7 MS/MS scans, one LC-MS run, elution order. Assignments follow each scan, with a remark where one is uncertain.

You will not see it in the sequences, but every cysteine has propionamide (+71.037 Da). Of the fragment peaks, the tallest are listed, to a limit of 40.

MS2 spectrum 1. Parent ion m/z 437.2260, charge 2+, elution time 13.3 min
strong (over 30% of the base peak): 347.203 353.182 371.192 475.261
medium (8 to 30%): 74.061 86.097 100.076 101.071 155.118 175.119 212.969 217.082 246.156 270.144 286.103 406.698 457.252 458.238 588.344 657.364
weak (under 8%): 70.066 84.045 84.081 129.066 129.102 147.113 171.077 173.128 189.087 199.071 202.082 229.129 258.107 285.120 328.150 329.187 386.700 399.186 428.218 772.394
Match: TDS(-h2o)IQTAR (prob. 0.85) / something else (prob. 0.15)
Share of listed intensity explained: 73%
Cleavages seen: 7 of 7
From protein: Cubilin (CUBN, F1MKV7)
Species: Bos taurus
Ion assignments: 74.061 [a1+] | 84.045 [immonium Q-NH3] | 86.097 [immonium L/I] | 101.071 [immonium Q] | 175.119 [y1+] | 189.087 [a2+] | 199.071 [b2-H2O+] | 217.082 [b2+] | 229.129 [y2-NH3+] | 246.156 [y2+] | 258.107 [a3+] | 286.103 [b3+] | 329.187 [y6++] | 347.203 [y3+] | 371.192 [a4+] | 386.700 [y7++] | 399.186 [b4+] | 428.218 [precursor-H2O++] | 457.252 [y4-H2O+] | 458.238 [y4-NH3+] | 475.261 [y4+] | 588.344 [y5+] | 657.364 [y6+] | 772.394 [y7+]

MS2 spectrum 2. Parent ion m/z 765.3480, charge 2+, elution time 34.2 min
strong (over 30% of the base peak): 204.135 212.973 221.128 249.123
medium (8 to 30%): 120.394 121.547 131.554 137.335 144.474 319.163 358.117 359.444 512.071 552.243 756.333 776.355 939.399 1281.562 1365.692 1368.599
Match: TFVDQYGQR(cit)DDGK (prob. 0.55) / TFVDQYGQ(deam)RDDGK (prob. 0.15) / something else (prob. 0.30)
Same sequence; the site is what is uncertain.
Ion assignments (first sequence): 204.135 [y2+] | 221.128 [a2+] | 249.123 [b2+] | 319.163 [y3+] | 756.333 [precursor-H2O++] | 776.355 [y7+] | 939.399 [y8+] | 1281.562 [y11+]

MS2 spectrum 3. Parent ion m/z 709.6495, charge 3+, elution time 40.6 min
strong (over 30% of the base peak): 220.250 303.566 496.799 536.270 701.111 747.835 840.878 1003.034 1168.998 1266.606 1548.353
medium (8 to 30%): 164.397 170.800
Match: LGEM(ox)WNN(deam)TAADDKQPYEK (prob. 0.20) / LGEM(ox)WNNTAADDKQ(deam)PYEK (prob. 0.20) / LGEM(ox)WN(deam)NTAADDKQPYEK (prob. 0.15) / something else (prob. 0.45)
Same sequence; the site is what is uncertain.
Ion assignments (first sequence): 536.270 [y4+] | 747.835 [y13++] | 840.878 [y14++]

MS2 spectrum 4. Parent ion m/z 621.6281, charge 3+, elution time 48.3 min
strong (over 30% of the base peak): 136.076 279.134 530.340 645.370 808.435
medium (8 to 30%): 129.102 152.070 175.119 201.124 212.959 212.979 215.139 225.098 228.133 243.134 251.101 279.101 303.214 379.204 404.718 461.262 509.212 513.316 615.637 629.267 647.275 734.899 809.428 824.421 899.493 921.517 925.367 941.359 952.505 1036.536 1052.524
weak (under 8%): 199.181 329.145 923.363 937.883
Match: GYFDDEDVLYNLSRR with an M+1 precursor (prob. 0.40) / something else (prob. 0.60)
Ion assignments: 136.076 [immonium Y] | 175.119 [y1+] | 404.718 [y6++] | 461.262 [y7++] | 513.316 [y4-H2O+] | 645.370 [y5+] | 808.435 [y6+] | 921.517 [y7+] | 941.359 [b8+]

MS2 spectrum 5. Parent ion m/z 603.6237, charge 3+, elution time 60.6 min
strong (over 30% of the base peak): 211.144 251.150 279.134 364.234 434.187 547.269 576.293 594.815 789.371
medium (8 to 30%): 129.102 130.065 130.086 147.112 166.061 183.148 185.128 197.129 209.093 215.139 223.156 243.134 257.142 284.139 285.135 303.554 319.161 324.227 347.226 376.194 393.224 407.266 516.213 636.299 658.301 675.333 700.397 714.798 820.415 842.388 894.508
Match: LHIPWGDNSNQLN(deam)GDK (prob. 0.99)
Share of listed intensity explained: 57%
Cleavages seen: 8 of 15
From protein: G protein subunit alpha 13 (GNA13, G5E6P3)
Species: Bos taurus
Ion assignments: 129.102 [y1-H2O+] | 130.086 [y1-NH3+] | 147.112 [y1+] | 183.148 [int. IP-CO] | 211.144 [int. IP] | 223.156 [a2+] | 251.150 [b2+] | 284.139 [int. PW] | 319.161 [y3+] | 364.234 [b3+] | 434.187 [y4+] | 547.269 [y5+] | 658.301 [y6-NH3+] | 675.333 [y6+] | 714.798 [y13-NH3++] | 789.371 [y7+]

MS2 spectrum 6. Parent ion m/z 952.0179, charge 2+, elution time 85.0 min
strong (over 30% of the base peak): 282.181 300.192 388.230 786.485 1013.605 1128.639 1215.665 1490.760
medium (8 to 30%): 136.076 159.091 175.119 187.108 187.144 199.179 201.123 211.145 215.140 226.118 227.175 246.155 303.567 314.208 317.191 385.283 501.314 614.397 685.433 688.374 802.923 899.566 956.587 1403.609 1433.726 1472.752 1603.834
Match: VSLLGW(diox)SDGGITALIAAAR (prob. 0.90)
Share of listed intensity explained: 91%
Cleavages seen: 17 of 18
From protein: Biphenyl hydrolase like (BPHL, F1MFG7)
Species: Bos taurus
Ion assignments: 159.091 [immonium W] | 175.119 [y1+] | 187.108 [b2+] | 187.144 [int. IT-CO] | 199.179 [int. LL-CO] | 201.123 [int. SL] | 215.140 [int. IT] | 227.175 [int. LL] | 246.155 [y2+] | 282.181 [b3-H2O+] | 300.192 [b3+] | 314.208 [int. SLL] | 317.191 [y3+] | 388.230 [y4+] | 501.314 [y5+] | 614.397 [y6+] | 685.433 [y7+] | 688.374 [b6+] | 786.485 [y8+] | 899.566 [y9+] | 956.587 [y10+] | 1013.605 [y11+] | 1128.639 [y12+] | 1215.665 [y13+] | 1433.726 [y14+] | 1472.752 [y15-H2O+] | 1490.760 [y15+] | 1603.834 [y16+]

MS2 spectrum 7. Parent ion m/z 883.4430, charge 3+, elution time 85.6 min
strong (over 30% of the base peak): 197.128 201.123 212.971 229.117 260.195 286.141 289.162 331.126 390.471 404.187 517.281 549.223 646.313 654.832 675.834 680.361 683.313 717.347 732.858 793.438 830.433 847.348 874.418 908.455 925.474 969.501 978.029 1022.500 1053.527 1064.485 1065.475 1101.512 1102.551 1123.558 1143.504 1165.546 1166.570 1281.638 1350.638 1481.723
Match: GGLRPGSLDAEIDSLTSM(ox)LAELDGGR with an M+2 precursor (prob. 0.90)
Share of listed intensity explained: 30%
Cleavages seen: 8 of 25
From protein: Thyroid receptor-interacting protein 6 (TRIP6, Q3SX26)
Species: Bos taurus
Ion assignments: 286.141 [int. LDG] | 289.162 [y3+] | 404.187 [y4+] | 646.313 [y6+] | 675.834 [b14-H2O++] | 717.347 [y7+] | 830.433 [y8+] | 1053.527 [b11+] | 1165.546 [y11+] | 1281.638 [b13+]

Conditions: The biological source of the sample is Bos taurus. Experimental condition: strain: German Holstein; material: kidney cortex and medulla; medium: total mixed ration, 15% crude protein. enzyme=trypsin. Measurements were performed with Q Exactive HF as the instrument.